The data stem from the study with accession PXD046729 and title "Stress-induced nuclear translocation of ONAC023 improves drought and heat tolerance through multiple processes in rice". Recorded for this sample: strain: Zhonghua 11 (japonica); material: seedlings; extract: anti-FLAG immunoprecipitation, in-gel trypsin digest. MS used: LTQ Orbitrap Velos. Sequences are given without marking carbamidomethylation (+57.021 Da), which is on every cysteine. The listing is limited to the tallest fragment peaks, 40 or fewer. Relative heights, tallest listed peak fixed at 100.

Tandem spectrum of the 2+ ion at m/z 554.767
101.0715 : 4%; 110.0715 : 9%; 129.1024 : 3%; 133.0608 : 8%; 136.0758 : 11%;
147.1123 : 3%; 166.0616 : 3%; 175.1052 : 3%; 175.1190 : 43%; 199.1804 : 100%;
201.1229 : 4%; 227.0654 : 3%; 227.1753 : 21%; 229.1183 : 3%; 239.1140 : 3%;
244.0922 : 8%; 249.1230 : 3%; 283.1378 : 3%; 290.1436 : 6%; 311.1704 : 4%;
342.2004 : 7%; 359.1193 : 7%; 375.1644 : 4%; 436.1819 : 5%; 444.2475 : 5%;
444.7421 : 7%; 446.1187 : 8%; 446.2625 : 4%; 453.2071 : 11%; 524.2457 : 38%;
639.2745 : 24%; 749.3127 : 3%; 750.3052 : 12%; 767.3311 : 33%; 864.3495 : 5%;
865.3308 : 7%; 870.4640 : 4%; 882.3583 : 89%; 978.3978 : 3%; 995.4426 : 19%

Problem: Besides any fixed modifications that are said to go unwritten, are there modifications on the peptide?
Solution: Yes, record phosphorylation on T5.

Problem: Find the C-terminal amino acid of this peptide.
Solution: It is lysine (K).

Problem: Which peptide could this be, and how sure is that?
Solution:
* IIDIT(ph)NDPK - 98%

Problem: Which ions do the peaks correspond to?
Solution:
  147.1123 y1
  767.3311 y6
  882.3583 y7
  995.4426 y8
  227.1753 b2
  342.2004 b3
  129.1024 y1-H2O
  750.3052 y6-NH3
  375.1644 y6-H2O^2
  864.3495 y7-H2O
  865.3308 y7-NH3
  199.1804 a2
  201.1229 internal ID-CO
  229.1183 internal ID

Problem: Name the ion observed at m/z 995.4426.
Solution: Assignment for m/z 995.4426: y8, i.e. the last 8 residues (IDITNDPK), charge 1+.

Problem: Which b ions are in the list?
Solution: b2 and b3.

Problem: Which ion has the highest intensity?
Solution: m/z 199.1804 is assigned as a2, that is, the first 2 residues (II), charge 1+, minus CO.